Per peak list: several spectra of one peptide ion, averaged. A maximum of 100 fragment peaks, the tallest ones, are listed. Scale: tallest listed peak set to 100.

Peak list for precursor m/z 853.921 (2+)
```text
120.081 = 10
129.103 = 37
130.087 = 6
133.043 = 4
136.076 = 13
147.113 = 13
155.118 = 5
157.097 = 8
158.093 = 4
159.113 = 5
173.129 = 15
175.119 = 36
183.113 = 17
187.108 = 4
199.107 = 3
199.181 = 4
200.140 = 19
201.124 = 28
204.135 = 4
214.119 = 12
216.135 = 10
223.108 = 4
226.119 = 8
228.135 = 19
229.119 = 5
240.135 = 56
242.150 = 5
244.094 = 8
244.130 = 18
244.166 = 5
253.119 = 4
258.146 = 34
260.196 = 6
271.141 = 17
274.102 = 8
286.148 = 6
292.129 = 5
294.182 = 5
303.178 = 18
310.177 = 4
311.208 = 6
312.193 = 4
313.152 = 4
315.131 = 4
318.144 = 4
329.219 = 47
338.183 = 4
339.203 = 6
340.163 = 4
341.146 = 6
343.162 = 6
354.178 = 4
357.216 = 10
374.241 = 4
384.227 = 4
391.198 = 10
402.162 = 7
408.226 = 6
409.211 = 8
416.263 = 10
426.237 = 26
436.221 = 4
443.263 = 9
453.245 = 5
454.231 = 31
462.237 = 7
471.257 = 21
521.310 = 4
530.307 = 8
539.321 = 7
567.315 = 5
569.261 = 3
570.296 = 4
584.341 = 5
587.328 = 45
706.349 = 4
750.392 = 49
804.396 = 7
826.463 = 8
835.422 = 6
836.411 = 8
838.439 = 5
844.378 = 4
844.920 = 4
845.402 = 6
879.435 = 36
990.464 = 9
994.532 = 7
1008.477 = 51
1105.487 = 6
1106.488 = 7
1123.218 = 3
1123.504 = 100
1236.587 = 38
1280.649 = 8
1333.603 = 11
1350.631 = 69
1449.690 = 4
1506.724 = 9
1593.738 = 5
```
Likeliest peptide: ISGVNLDEEYGNLQR 0.99
Mods: none
Formula: C72H115N21O27
Calculated monoisotopic mass: 1705.8271 Da
Order not fixed by the main ion series: I1-S2
Fragment assignments:
  175.119 y1
  303.178 y2
  416.263 y3
  530.307 y4
  587.328 y5
  750.392 y6
  879.435 y7
  1008.477 y8
  1123.504 y9
  1236.587 y10
  1350.631 y11
  1449.690 y12
  1506.724 y13
  201.124 b2
  258.146 b3
  357.216 b4
  471.257 b5
  584.341 b6
  158.093 y1-17
  286.148 y2-17
  570.296 y5-17
  990.464 y8-18
  1105.487 y9-18
  1106.488 y9-17
  1333.603 y11-17
  183.113 b2-18
  240.135 b3-18
  339.203 b4-18
  453.245 b5-18
  454.231 b5-17
  567.315 b6-17
  173.129 a2
  329.219 a4
  443.263 a5
  844.920 p-18^2
  845.402 p-17^2
  129.103 GV-28 internal
  157.097 GV internal
  200.140 NL-28 internal
  214.119 VN internal
  226.119 SGV-18 internal
  228.135 NL internal
  229.119 LD internal
  242.150 LQ internal
  244.130 SGV internal
  271.141 GVN internal
  343.162 NLD internal
  384.227 GVNL internal
  136.076 immonium Y

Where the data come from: Sample species: Escherichia coli. The technique used to fragment the peptides was HCD.